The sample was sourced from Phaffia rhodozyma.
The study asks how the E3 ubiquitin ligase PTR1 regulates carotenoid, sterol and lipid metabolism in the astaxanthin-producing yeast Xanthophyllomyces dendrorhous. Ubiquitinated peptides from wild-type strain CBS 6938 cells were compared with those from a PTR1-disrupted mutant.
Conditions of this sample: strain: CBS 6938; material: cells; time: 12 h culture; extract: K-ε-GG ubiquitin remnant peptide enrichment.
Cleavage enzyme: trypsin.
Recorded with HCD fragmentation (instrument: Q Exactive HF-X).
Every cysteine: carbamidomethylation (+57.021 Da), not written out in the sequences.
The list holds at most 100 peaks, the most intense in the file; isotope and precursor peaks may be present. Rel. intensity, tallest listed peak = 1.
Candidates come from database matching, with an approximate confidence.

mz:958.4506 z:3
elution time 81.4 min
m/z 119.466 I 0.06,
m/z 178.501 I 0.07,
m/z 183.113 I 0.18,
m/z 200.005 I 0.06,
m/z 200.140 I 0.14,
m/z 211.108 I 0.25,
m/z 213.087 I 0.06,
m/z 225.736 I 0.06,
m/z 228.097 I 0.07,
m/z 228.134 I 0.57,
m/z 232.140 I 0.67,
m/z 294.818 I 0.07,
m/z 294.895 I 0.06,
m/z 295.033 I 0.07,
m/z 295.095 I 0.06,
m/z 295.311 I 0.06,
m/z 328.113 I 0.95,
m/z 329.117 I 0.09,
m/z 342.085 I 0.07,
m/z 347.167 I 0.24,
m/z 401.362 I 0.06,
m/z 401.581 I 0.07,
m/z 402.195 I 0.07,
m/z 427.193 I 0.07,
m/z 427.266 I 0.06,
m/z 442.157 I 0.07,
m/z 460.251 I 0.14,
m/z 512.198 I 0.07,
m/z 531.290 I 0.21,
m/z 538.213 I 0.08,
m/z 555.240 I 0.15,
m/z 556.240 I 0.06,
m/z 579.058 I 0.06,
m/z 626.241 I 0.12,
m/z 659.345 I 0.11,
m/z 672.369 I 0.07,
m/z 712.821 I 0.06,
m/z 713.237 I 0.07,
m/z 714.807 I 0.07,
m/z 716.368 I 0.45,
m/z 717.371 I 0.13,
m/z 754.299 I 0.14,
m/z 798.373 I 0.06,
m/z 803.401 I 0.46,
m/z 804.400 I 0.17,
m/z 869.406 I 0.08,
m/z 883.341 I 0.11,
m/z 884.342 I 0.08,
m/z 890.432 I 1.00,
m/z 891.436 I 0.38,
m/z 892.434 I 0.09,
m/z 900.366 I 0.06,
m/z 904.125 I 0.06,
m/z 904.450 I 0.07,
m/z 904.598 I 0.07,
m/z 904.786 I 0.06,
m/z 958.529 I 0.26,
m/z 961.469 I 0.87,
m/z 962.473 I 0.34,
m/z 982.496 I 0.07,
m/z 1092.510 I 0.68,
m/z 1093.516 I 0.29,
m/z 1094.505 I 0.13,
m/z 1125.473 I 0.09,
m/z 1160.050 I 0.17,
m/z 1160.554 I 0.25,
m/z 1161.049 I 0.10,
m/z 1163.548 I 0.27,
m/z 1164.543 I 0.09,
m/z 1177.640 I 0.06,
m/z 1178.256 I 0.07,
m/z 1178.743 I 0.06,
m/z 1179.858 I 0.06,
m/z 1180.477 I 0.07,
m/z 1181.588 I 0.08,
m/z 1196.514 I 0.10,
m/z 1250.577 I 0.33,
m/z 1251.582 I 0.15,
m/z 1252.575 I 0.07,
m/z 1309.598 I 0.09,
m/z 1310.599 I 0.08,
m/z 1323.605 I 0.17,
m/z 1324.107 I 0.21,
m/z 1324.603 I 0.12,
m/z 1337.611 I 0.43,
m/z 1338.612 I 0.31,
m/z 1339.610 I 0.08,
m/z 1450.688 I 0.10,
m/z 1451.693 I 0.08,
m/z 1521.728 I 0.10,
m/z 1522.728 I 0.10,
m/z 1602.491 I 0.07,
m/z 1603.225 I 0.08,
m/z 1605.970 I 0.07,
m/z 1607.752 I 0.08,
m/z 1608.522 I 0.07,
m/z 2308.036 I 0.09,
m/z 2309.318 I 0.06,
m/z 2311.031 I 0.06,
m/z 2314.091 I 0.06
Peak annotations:
m/z 232.14: y2
m/z 347.17: y3
m/z 460.25: y4
m/z 531.29: y5
m/z 659.35: y6
m/z 716.37: y7
m/z 803.40: y8
m/z 890.43: y9
m/z 961.47: y10
m/z 1092.51: y11
m/z 1163.55: y12
m/z 1250.58: y13
m/z 1337.61: y14
m/z 1450.69: y15
m/z 1521.73: y16
m/z 1160.05: y22++
m/z 1323.61: y25++
m/z 228.13: b2
m/z 555.24: b5
m/z 211.11: b2-NH3
m/z 538.21: b5-NH3
m/z 200.14: a2
m/z 213.09: int(PD)
m/z 328.11: int(PDD)
m/z 427.19: int(PSNQ)
m/z 427.27: int(K(gg)AL)
m/z 442.16: int(NPDD)
m/z 512.20: int(PDDPS)
m/z 556.24: int(PSNQE)
m/z 626.24: int(PDDPSN)
m/z 798.37: int(PSNQEK(gg))
m/z 329.12: int(PDD) isotope
m/z 717.37: y7 isotope
m/z 804.40: y8 isotope
m/z 891.44: y9 isotope
m/z 892.43: y9 2nd isotope
m/z 962.47: y10 isotope
m/z 1093.52: y11 isotope
m/z 1160.55: y22++ isotope
m/z 1161.05: y22++ 2nd isotope
m/z 1164.54: y12 isotope
m/z 1251.58: y13 isotope
m/z 1252.58: y13 2nd isotope
m/z 1324.11: y25++ isotope
m/z 1324.60: y25++ 2nd isotope
m/z 1338.61: y14 isotope
m/z 1339.61: y14 2nd isotope
m/z 1451.69: y15 isotope
m/z 1522.73: y16 isotope
Sequence: LNPDDPSNQEK(gg)ALSSAMASSGQALDGR, probability 0.99
Modified residues: a diglycine remnant of ubiquitin on K11
Theoretical neutral mass: 2872.3257 Da
Error: +1.5 ppm
Bonds covered: 17 of 26
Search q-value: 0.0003
Taxon: Phaffia rhodozyma
Observed mass: 2872.330 Da
Residues the ladder does not order: L1-N2, P3-D5, P6-K11, G26-R27